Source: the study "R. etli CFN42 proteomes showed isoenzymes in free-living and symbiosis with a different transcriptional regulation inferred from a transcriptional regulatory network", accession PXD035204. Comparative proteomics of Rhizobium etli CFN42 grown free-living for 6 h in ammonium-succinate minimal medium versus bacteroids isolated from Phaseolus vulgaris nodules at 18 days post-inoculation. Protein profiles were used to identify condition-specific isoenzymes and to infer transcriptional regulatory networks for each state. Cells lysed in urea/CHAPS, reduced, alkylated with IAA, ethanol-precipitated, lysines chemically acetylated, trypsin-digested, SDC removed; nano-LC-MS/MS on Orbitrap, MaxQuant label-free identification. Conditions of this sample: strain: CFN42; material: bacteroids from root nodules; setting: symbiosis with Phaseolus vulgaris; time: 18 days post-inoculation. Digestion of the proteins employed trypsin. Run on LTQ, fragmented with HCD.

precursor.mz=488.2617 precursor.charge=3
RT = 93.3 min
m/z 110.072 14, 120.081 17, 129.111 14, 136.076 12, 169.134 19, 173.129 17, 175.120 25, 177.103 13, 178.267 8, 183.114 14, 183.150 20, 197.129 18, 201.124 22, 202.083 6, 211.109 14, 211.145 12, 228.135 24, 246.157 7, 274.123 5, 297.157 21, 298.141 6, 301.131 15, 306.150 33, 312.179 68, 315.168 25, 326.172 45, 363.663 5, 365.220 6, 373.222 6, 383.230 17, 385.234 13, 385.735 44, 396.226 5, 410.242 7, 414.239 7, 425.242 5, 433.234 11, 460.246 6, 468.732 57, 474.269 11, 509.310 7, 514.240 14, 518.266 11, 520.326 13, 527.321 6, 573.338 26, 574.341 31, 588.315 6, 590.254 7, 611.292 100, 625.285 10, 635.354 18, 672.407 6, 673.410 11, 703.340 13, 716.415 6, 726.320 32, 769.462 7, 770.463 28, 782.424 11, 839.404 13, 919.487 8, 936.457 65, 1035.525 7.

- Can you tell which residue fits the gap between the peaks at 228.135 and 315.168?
  Between the peaks lies a gap of 87.033, matching serine (S), for which the residue mass is 87.032.

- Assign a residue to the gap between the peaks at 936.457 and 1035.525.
  Difference 99.068, in line with valine (V) (residue mass 99.068).

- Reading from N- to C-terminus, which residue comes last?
  R = arginine.

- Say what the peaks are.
  y1 +R 175.120
y2 +H 312.179
y4 +SD 514.240
y5 +P 611.292
y5++ 306.150
y6 +D 726.320
y6++ 363.663
y7 +L 839.404
y8 +P 936.457
y8++ 468.732
y9 +V 1035.525
y9++ 518.266
b2 +LN 228.135
b3 +S 315.168
b5 +IV 527.321
b2-NH3 211.109
b3-H2O 297.157
b3-NH3 298.141
b4-H2O 410.242
b5-H2O 509.310
VP-CO internal 169.134
SI-CO internal 173.129
SI-H2O internal 183.114
PL-CO internal 183.150
VP internal 197.129
SI internal 201.124
NS internal 202.083
PL internal 211.145
PLD internal 326.172
NSIV internal 414.239
VPLD internal 425.242
PLDPSD internal 625.285
Imm-H 110.072

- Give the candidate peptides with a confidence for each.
  LNSIVPLDPSDHR
Confidence: 99%
Competing matches: none
Probable co-eluting peptide: GFPVVVAER, charge 2, m/z 487.28; its peaks: y4 474.269, y5 573.338, y6 672.407, y7 769.462